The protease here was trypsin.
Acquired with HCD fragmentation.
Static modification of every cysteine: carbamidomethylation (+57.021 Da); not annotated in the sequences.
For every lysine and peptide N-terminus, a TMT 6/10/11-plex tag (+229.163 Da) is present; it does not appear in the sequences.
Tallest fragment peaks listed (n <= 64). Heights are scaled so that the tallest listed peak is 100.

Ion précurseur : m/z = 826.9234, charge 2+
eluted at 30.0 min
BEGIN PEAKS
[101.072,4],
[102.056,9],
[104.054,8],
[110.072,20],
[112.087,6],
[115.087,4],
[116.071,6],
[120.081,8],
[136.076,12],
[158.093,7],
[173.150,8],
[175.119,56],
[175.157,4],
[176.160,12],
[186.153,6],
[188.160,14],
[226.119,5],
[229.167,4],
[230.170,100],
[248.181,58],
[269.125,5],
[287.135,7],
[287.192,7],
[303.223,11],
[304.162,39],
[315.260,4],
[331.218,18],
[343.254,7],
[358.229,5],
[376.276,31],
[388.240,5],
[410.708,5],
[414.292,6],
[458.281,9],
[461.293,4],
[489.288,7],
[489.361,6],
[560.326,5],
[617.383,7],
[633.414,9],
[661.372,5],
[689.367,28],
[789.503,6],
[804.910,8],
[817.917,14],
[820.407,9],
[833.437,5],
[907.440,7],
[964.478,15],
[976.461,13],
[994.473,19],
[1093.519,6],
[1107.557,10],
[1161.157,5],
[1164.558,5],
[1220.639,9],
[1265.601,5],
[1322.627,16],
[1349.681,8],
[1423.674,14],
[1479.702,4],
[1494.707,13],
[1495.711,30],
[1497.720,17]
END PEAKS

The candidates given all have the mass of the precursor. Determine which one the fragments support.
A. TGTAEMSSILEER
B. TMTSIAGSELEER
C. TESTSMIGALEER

TGTAEMSSILEER, candidate A. b and y ions with a match: 19 for A, 7 for B and 7 for C.

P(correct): 99%
What each peak is: {"102.056": "E immonium", "104.054": "M immonium", "112.087": "R-NH3 immonium", "158.093": "y1-NH3", "175.119": "y1", "230.170": "cleaved tag", "287.135": "y2-NH3", "303.223": "a1", "304.162": "y2", "331.218": "b1", "388.240": "b2", "461.293": "a3", "489.288": "b3", "560.326": "b4", "661.372": "a5", "689.367": "b5", "817.917": "precursor-H2O^2", "820.407": "b6", "833.437": "y7", "907.440": "b7", "964.478": "y8", "976.461": "b8-H2O", "994.473": "b8", "1093.519": "y9", "1107.557": "b9", "1164.558": "y10", "1220.639": "b10", "1265.601": "y11", "1322.627": "y12", "1349.681": "b11"}